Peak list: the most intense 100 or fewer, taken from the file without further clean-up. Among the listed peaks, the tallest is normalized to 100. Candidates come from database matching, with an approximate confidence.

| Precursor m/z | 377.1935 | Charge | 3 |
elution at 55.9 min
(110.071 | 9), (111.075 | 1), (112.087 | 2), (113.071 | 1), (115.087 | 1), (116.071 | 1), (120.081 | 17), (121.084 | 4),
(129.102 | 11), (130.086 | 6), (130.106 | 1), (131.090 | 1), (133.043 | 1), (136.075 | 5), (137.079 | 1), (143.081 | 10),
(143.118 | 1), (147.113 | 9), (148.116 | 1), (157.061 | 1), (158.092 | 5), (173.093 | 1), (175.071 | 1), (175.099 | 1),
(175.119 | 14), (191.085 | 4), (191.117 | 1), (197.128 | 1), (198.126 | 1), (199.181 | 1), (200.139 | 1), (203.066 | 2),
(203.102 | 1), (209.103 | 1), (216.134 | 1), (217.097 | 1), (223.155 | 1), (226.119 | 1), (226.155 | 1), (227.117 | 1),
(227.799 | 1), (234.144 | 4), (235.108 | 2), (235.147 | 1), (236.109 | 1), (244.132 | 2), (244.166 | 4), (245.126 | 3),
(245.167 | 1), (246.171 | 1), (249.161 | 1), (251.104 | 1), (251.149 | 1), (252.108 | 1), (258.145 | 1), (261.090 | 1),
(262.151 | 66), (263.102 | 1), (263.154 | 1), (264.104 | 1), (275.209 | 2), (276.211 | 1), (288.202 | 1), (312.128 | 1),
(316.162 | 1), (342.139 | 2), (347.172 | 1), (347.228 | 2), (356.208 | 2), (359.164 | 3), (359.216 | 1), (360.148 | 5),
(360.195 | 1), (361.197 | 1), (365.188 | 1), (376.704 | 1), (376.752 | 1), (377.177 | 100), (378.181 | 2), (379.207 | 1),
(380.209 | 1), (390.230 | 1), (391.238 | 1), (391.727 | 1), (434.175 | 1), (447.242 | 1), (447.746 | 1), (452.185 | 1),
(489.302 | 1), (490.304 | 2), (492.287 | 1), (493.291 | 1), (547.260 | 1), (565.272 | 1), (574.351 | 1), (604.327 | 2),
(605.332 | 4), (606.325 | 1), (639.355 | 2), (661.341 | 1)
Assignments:
110.07  immonium H
111.08  immonium H M+1
129.10  y1-H2O
130.09  y1-NH3
130.11  y1-H2O M+1
131.09  y1-NH3 M+1
147.11  y1
148.12  y1 M+1
191.09  a2
216.13  y2-H2O
234.14  y2
235.15  y2 M+1
347.23  y3
356.21  y6 2+
391.73  y7 2+
447.24  y8-H2O 2+
447.75  y8-H2O 2+ M+1
574.35  y5
Best hit: SMEAHNILSK [confident]
Modifications: none; Molecular formula: C47H80N14O16S; Calculated monoisotopic mass: 1128.5597 Da; Bond coverage: 6 of 9; Taxon: Mus musculus; Precursor neutral mass: 1128.559 Da; Residues whose order the peaks leave open: S1-E3, N6-I7

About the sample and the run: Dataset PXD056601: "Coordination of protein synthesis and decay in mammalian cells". Source species: Mus musculus. The peptides result from digestion with trypsin. MS2 spectra: HCD, acquired on Orbitrap Exploris 480.